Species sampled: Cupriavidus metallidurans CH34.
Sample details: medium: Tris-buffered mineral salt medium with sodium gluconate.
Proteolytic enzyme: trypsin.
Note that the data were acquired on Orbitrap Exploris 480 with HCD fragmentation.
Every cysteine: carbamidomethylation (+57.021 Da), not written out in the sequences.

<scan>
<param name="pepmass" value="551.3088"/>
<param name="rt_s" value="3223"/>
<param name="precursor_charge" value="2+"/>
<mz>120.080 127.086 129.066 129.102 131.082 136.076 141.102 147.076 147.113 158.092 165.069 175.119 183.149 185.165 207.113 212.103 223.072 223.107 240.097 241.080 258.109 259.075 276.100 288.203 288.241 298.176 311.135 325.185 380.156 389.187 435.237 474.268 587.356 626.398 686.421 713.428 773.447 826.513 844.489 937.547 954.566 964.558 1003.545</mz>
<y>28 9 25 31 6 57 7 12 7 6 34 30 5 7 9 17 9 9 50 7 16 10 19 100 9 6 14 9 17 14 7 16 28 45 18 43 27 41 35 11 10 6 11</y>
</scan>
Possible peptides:
#1 M[+15.9949]QLSPLIQR (99%)
Molecular formula: C47H84N14O14S; Calculated mass: 1100.6012 Da; Precursor error: +1.7 ppm; Share of listed intensity explained: 30%; Source protein: HTH marR-type domain-containing protein (Rmet_5231, Q1LCN6); Precursor neutral mass: 1100.603 Da
Peak assignments:
* 626.398 = y5
* 713.428 = y6
* 826.513 = y7
* 175.119 = y1
* 276.100 = b2
* 212.103 = b2-CH4SO
* 389.187 = b3
* 937.547 = y8-NH3
* 259.075 = b2-NH3
* 954.566 = y8
* 325.185 = b3-CH4SO
* 158.092 = y1-NH3
* 298.176 = int(LSP)
Likely interfering peptide: EQASVIADIR, charge 2, m/z 551.30; its peaks: b2 258.109, y2 288.203, y4 474.268, y6 686.421, y7 773.447, y8 844.489